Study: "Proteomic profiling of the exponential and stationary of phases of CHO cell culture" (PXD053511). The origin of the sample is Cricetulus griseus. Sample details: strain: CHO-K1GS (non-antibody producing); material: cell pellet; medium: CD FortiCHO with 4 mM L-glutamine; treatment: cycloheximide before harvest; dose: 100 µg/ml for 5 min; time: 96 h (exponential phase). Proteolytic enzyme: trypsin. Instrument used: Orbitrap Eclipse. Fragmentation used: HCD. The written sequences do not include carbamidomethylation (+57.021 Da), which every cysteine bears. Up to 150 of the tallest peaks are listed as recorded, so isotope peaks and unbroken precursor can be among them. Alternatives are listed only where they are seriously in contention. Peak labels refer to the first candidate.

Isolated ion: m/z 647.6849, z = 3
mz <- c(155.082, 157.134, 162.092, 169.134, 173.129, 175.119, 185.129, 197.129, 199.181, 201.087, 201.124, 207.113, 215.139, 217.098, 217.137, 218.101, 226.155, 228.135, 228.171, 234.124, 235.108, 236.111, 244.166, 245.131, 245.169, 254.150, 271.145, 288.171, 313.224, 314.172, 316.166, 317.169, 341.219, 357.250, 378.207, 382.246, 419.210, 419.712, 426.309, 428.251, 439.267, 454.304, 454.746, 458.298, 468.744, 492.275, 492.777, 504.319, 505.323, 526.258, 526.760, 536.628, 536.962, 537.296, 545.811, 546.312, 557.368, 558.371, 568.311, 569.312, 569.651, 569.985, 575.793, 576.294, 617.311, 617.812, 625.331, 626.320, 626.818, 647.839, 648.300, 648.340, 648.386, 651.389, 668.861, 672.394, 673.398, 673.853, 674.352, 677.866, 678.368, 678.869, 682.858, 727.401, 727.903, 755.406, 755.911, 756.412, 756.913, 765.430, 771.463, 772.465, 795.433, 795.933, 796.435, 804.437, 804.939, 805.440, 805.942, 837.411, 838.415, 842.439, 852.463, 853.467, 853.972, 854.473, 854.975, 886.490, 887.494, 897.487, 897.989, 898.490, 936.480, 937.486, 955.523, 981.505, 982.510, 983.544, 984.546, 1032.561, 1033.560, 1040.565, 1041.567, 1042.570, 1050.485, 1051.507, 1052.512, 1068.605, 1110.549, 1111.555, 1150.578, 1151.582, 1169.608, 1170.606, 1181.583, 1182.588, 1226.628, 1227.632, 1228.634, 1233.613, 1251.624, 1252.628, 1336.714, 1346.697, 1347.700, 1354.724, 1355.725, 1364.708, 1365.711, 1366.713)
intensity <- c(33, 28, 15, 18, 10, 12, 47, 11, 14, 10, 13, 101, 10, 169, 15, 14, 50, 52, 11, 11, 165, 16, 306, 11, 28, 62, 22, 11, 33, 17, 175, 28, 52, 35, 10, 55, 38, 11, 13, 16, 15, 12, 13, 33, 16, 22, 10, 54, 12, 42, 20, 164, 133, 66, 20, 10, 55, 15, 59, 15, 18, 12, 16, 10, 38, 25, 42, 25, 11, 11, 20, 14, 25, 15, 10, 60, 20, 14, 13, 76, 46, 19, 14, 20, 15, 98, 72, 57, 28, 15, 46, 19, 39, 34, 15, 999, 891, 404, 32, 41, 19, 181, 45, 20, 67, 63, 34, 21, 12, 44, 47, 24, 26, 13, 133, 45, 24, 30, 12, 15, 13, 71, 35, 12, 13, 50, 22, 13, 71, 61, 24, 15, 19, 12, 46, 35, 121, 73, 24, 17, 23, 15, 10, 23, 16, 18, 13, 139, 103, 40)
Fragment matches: 155.08 = internal PG; 169.13 = internal VP-CO; 173.13 = internal VT-CO; 197.13 = internal VP; 201.12 = internal VT; 207.11 = a2; 215.14 = internal TL; 217.10 = b2-H2O; 218.10 = b2-H2O iso1; 226.16 = y2-H2O; 228.17 = internal VK; 235.11 = b2; 236.11 = b2 iso1; 244.17 = y2; 245.17 = y2 iso1; 254.15 = internal VPG; 316.17 = b3-H2O; 317.17 = b3-H2O iso1; 357.25 = y3; 378.21 = b8-NH3++; 382.25 = internal PGVK; 439.27 = internal PGVKG; 458.30 = y4; 492.28 = y9++; 492.78 = y9++ iso1; 536.63 = y16+++; 536.96 = y16+++ iso1; 537.30 = y16+++ iso2; 557.37 = y5; 558.37 = y5 iso1; 568.31 = internal PGVKGE; 569.31 = internal PGVKGE iso1; 569.65 = y17+++; 569.99 = y17+++ iso1; 626.32 = b13-H2O++; 626.82 = b13-H2O++ iso1; 668.86 = y13-H2O++; 672.39 = y6; 673.40 = y6 iso1; 677.87 = y13++; 678.37 = y13++ iso1; 678.87 = y13++ iso2; 727.40 = y14++; 727.90 = y14++ iso1; 755.41 = b8-NH3; 756.41 = b8-NH3 iso1; 771.46 = y7; 772.47 = y7 iso1; 795.43 = y16-H2O++; 795.93 = y16-H2O++ iso1; 796.44 = y16-H2O++ iso2; 804.44 = y16++; 804.94 = y16++ iso1; 805.44 = y16++ iso2; 805.94 = y16++ iso3; 853.97 = y17++; 854.47 = y17++ iso1; 854.98 = y17++ iso2; 886.49 = y8; 887.49 = y8 iso1; 897.49 = y18++; 897.99 = y18++ iso1; 898.49 = y18++ iso2; 983.54 = y9; 984.55 = y9 iso1; 1040.57 = y10; 1041.57 = y10 iso1; 1042.57 = y10 iso2; 1169.61 = y11; 1170.61 = y11 iso1; 1226.63 = y12; 1227.63 = y12 iso1; 1228.63 = y12 iso2; 1336.71 = y13-H2O; 1354.72 = y13; 1355.73 = y13 iso1
Sequence: FSVPGVKGEGPDVDVTLPK
Confidence: firm, 99%
Lower-ranked matches: -
Theoretical neutral mass: 1940.0255 Da | Error: +3.8 ppm | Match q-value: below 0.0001 | Order not shown by the fragments: P4-G5, P18-K19
Probably co-isolated: IAEESNFPFIK [z=2] - 185.13 = b2; 314.17 = b3; 504.32 = y4; 651.39 = y5; 765.43 = y6; 852.46 = y7; 981.51 = y8; 1110.55 = y9; 1181.58 = y10